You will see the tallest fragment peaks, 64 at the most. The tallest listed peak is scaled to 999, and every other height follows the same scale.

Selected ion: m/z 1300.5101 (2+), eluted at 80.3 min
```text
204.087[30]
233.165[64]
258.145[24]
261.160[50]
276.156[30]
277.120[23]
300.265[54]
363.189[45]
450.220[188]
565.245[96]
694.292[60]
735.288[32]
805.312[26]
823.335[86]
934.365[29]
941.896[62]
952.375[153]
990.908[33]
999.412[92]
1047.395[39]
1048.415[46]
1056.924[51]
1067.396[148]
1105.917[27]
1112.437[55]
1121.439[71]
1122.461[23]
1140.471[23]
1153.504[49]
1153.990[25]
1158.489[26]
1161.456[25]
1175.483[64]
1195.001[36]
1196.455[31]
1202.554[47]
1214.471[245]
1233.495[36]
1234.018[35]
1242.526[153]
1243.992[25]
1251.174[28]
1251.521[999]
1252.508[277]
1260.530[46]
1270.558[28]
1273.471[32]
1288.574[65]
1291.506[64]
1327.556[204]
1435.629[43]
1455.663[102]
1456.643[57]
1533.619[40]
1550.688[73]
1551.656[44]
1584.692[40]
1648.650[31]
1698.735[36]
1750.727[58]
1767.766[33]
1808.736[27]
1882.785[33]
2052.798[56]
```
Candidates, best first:
- LFEDDDS(ph)NEKLFDEEEDSSEK 99%
Modifications: phosphorylation on S7
Calculated monoisotopic mass: 2599.0011 Da
Precursor mass error: +1.8 ppm
Intensity explained: 74%
Bond coverage: 16 of 20
Protein: 17S U2 SnRNP complex component HTATSF1 (HTATSF1, O43719)
Position in protein: 696-716
Ion assignments:
```text
204.087[30] ?
233.165[64] a2+
258.145[24] y2-H2O+
261.160[50] b2+
276.156[30] y2+
277.120[23] FE internal
300.265[54] ?
363.189[45] y3+
450.220[188] y4+
565.245[96] y5+
694.292[60] y6+
735.288[32] b6+
805.312[26] y7-H2O+
823.335[86] y7+
934.365[29] y8-H2O+
941.896[62] y16-H3PO4++
952.375[153] y8+
990.908[33] ?
999.412[92] y17-H3PO4++
1047.395[39] b9-H3PO4+
1048.415[46] ?
1056.924[51] y18-H3PO4++
1067.396[148] y9+
1105.917[27] y18++
1112.437[55] ?
1121.439[71] y19-H3PO4++
1122.461[23] ?
1140.471[23] ?
1153.504[49] ?
1153.990[25] ?
1158.489[26] ?
1161.456[25] ?
1175.483[64] b10-H3PO4+
1195.001[36] ?
1196.455[31] y10-H2O+
1202.554[47] ?
1214.471[245] y10+
1233.495[36] ?
1234.018[35] ?
1242.526[153] ?
1243.992[25] ?
1251.174[28] ?
1251.521[999] precursor-H3PO4++
1252.508[277] ?
1260.530[46] ?
1270.558[28] ?
1273.471[32] b10+
1288.574[65] b11-H3PO4+
1291.506[64] precursor-H2O++
1327.556[204] y11+
1435.629[43] b12-H3PO4+
1455.663[102] y12+
1456.643[57] ?
1533.619[40] b12+
1550.688[73] b13-H3PO4+
1551.656[44] ?
1584.692[40] y13+
1648.650[31] b13+
1698.735[36] y14+
1750.727[58] ?
1767.766[33] y15-H3PO4+
1808.736[27] b15-H3PO4+
1882.785[33] y16-H3PO4+
2052.798[56] b17-H3PO4+
```

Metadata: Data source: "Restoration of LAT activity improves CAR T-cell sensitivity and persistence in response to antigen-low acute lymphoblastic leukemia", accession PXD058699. Organism(s): Homo sapiens. Experimental condition: strain: Jurkat (CD22BBz CAR clone) co-incubated with NALM6; material: cells; time: 15 min co-incubation; extract: phosphopeptides (TiO2 and Fe-NTA enrichment); fraction: high pH fraction 5. Protease used: trypsin. The mass spectrometer used was Q Exactive HF-X, with HCD as the fragmentation method.